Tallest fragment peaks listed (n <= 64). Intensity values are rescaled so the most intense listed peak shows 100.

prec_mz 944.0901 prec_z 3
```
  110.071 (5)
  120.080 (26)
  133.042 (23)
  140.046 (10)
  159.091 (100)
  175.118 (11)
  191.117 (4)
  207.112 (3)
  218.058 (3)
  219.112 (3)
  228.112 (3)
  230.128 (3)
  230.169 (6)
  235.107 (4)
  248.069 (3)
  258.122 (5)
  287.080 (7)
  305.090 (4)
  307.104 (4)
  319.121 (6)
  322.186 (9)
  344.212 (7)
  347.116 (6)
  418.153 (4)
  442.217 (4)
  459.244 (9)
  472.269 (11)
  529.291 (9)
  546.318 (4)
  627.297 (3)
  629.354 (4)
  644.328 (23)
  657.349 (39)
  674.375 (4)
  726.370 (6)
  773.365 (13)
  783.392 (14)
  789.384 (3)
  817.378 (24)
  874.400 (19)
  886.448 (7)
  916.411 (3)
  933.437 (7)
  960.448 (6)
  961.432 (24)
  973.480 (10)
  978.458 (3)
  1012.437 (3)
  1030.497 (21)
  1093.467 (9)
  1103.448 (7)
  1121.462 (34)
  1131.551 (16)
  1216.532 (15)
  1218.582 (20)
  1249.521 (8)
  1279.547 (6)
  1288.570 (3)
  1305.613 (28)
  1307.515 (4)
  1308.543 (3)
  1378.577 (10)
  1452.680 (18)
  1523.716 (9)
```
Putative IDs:
  (tmt)-NQGQC(cam)GSC(cam)WAFSSTGSLEGQHFR (near certain, 99%)
Modified residues: a TMT 6/10/11-plex tag on the N-terminus, carbamidomethylation on C5 and carbamidomethylation on C8 | Formula: C116[13C]4H177N36[15N]O39S2 | Precursor mass error: -2.3 ppm | Intensity explained: 86% | Bonds covered: 21 of 22 | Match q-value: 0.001 | Taxon: Nematostella vectensis
Matched peaks: 159.091: immonium W, 657.349: b4, 1121.462: b8, 1305.613: y12, 120.080: immonium F, 817.378: b5, 961.432: b7, 133.042: immonium C(cam), 644.328: y5, 1030.497: y9, 1218.582: y11, 874.400: b6, 1452.680: y13, 1131.551: y10, 773.365: y6, 175.118: y1, 472.269: b2, 973.480: y8, 1378.577: b10, 529.291: b3, 322.186: y2, 459.244: y3, 1523.716: y14, 1093.467: a8, 344.212: b1, 886.448: y7, 933.437: a7, 1103.448: b8-H2O, 287.080: int(C(cam)GS-H2O), 319.121: int(C(cam)W-CO), 230.169: intact tag, 347.116: int(C(cam)W), 258.122: int(WA), 110.071: immonium H, 418.153: int(C(cam)WA), 442.217: y3-NH3, 305.090: int(C(cam)GS), 629.354: a4, 191.117: int(AF-CO), 235.107: int(FS), 218.058: int(C(cam)G), 789.384: a5, 627.297: y5-NH3, 248.069: int(SC(cam)), 219.112: int(AF), 230.128: y3^2, 207.112: int(FS-CO)

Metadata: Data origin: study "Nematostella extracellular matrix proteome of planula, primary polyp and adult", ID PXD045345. organism=Nematostella vectensis. Sample details: material: decellularized mesoglea (extracellular matrix). Peptides were generated by digestion with trypsin. MS used: Q Exactive.